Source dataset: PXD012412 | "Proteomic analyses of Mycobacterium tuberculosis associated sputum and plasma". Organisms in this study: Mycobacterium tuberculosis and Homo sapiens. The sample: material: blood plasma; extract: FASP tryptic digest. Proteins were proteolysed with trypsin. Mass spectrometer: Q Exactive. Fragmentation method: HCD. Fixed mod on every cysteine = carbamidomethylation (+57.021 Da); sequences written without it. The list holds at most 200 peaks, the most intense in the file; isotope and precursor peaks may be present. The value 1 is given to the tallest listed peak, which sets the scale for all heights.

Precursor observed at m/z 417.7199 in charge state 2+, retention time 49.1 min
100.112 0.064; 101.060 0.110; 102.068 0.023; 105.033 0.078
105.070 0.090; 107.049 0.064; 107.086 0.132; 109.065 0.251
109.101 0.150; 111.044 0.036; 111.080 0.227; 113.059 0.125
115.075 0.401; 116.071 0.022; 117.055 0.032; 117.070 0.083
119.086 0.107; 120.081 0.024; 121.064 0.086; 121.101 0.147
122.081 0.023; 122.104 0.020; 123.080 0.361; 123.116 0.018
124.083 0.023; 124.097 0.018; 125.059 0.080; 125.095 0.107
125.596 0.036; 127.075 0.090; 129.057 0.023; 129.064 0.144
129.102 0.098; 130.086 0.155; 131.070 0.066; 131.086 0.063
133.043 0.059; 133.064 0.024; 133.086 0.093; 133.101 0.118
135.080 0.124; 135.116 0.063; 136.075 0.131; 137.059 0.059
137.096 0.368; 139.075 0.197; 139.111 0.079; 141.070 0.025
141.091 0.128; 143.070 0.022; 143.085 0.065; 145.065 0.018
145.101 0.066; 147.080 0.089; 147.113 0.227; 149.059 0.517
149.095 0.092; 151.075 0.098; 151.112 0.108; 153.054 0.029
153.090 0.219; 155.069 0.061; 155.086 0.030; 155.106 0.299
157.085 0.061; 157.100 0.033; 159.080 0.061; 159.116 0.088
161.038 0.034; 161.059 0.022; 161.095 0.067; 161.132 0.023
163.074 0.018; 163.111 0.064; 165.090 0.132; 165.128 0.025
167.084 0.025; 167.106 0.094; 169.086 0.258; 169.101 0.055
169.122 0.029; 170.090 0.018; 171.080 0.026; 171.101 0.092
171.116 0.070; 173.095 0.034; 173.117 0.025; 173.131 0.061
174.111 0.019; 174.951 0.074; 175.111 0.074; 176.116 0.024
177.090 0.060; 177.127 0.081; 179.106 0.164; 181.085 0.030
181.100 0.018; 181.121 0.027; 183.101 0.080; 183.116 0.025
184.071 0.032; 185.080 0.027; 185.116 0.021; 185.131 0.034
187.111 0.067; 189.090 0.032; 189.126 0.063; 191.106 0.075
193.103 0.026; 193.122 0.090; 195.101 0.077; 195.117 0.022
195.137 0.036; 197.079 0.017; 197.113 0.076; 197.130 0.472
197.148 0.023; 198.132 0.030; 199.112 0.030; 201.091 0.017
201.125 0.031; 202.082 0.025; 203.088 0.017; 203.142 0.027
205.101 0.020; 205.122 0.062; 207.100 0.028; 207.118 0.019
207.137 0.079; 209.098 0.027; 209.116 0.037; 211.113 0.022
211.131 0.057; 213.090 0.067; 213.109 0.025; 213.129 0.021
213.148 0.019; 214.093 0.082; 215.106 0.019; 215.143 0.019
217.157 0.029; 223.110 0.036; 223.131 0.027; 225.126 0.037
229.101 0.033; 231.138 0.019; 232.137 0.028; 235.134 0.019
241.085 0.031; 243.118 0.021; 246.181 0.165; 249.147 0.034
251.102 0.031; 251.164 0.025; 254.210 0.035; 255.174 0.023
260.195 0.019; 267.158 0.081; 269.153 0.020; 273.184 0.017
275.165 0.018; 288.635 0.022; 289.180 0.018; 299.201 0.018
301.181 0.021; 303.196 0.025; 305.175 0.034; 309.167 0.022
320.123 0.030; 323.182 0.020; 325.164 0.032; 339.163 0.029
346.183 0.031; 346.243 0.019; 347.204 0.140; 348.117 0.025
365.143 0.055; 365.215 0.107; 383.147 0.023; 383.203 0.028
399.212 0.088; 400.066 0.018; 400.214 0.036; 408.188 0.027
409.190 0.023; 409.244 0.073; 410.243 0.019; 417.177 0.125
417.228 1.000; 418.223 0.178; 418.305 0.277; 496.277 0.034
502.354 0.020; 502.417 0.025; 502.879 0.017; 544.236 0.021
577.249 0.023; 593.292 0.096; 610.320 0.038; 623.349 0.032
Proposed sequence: (-17.03)-QINSYVK
Estimated confidence: 90%
Runners-up: -
Precursor error: -3.7 ppm; Backbone bonds with an ion: 5 of 6; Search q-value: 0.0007; Species: Homo sapiens; Residues the ladder does not order: Q1-I2
Assigned peaks:
  129.102 y1-H2O
  130.086 y1-NH3
  136.075 imm Y
  147.113 y1
  197.130 a2
  198.132 a2 isotope
  225.126 b2
  246.181 y2
  339.163 b3
  408.188 b4-H2O
  409.244 y3
  410.243 y3 isotope
  496.277 y4
  593.292 y5-NH3
  610.320 y5